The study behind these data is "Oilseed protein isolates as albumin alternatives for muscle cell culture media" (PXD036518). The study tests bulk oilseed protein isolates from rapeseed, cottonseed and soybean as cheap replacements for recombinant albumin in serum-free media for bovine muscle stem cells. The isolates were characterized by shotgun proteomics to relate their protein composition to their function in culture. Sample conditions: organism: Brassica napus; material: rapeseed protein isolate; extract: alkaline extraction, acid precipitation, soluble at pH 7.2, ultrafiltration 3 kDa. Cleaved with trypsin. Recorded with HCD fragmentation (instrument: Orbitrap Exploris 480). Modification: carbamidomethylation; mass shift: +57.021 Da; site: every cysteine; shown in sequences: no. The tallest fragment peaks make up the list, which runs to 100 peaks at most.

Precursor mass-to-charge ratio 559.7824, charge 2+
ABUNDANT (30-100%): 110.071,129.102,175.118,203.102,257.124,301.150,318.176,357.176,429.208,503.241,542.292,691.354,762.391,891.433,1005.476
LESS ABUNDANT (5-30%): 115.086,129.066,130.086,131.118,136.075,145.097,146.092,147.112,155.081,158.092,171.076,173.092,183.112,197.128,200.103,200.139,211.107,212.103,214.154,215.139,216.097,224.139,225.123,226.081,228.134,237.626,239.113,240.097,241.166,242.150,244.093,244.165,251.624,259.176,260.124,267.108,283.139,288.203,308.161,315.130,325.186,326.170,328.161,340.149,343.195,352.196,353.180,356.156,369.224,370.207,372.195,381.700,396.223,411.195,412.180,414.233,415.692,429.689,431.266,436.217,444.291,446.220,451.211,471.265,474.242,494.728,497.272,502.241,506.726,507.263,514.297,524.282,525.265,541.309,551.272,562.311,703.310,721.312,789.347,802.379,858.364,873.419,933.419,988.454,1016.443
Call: INEAEMQKR (almost certain, 99%)
Chemical formula: C45H79N15O16S
Monoisotopic mass: 1117.5550 Da
Share of listed intensity explained: 31%
Peak labels: 158.092 y1-17, 175.118 y1, 200.139 a2, 211.107 b2-17, 228.134 b2, 315.130 NEA internal, 340.149 b3-17, 357.176 b3, 381.700 y6(2+), 446.220 y7(2+), 494.728 y8-17(2+), 503.241 y8(2+), 551.272 parent-17(2+), 562.311 y4, 691.354 y5, 762.391 y6, 873.419 y7-18, 891.433 y7, 988.454 y8-17, 1005.476 y8